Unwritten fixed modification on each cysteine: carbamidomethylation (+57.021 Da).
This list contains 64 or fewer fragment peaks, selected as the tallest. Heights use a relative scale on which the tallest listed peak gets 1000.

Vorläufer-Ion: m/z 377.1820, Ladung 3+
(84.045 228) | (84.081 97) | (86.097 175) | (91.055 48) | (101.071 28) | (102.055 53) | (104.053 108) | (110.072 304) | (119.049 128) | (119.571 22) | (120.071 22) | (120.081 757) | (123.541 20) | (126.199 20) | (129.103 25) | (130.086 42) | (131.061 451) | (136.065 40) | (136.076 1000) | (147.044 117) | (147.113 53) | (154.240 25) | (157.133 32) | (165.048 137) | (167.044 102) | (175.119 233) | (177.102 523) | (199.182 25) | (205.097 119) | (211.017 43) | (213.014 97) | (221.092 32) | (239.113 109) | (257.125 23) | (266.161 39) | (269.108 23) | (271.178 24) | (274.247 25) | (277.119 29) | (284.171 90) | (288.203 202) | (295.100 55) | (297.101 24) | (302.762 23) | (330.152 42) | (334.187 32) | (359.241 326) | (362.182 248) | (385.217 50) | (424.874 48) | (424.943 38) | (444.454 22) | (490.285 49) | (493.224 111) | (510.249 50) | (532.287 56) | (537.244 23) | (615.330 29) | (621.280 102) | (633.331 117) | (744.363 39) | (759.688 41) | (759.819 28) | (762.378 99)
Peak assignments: {"imm E-18": 84.045, "imm K-17": 84.081, "imm E": 102.055, "imm H": 110.072, "imm F": 120.081, "y(1)-18": 129.103, "y(1)-17": 130.086, "imm Y": 136.076, "y(1)": 147.113, "b(2)": 221.092, "y(2)-18": 266.161, "y(2)": 284.171, "y(3)": 385.217, "y(4)": 532.287, "y(5)-18": 615.330, "y(5)": 633.331, "y(6)-18": 744.363, "y(6)": 762.378}
Candidates, best first: {"YGFETFTHK": "very strong"}
Mods: none | Elemental formula: C54H72N12O15 | Calculated mass: 1128.5240 Da | Mass error: +0.1 ppm | Intensity explained: 42% | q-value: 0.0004 | Precursor neutral mass: 1128.524 Da

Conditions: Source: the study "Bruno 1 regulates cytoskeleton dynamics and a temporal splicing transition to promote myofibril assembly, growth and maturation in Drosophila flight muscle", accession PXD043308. Species: Drosophila melanogaster. The study examines how the CELF family RNA-binding protein Bruno 1 (Bru1) controls myofibril assembly, growth and maturation and a developmental splicing transition in Drosophila indirect flight muscle. Whole-proteome label-free mass spectrometry compared control (w1118) and bru1 mutant (bru1M2) flight muscle at 72 h after puparium formation and in 1-day adults, with 4 biological replicates per genotype, alongside mRNA-Seq. Recorded for this sample: material: flight muscle. For digestion, trypsin was used. Peptides were fragmented with HCD and the spectra were recorded on Q Exactive HF.